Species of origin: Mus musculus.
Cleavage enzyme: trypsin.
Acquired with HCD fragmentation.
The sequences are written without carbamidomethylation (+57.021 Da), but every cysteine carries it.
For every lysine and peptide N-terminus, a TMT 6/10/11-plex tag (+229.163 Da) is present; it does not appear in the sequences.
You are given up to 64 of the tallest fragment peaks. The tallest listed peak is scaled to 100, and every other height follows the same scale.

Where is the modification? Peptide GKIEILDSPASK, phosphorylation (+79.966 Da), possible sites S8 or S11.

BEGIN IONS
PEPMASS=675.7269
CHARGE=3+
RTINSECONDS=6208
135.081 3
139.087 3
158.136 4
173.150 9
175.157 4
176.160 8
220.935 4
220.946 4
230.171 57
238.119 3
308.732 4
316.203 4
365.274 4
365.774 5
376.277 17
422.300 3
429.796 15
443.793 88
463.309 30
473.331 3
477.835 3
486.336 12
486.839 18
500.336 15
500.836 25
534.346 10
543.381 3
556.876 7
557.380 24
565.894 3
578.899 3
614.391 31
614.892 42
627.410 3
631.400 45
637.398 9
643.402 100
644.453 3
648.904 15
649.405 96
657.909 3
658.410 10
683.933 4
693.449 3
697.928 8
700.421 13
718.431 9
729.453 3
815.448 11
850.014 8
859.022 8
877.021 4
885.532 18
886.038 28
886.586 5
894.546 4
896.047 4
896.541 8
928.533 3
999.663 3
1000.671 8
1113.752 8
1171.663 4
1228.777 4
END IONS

Supporting ion data: y2 at 463.309, y3 at 534.346 and y4 at 631.400. Fit: S8, not S11. Site assignment: S8 (GKIEILDS[Phospho]PASK).

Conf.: near certain
What each peak is: 230.171 = whole tag, 316.203 = y4++, 376.277 = y1, 443.793 = b4++, 463.309 = y2, 500.336 = b5++, 534.346 = y3, 556.876 = b6++, 614.391 = b7++, 614.892 = b7++ M+1, 631.400 = y4, 644.453 = b2, 648.904 = b8-H3PO4++, 700.421 = y5-H3PO4, 815.448 = y6-H3PO4, 886.586 = b4, 928.533 = y7-H3PO4, 999.663 = b5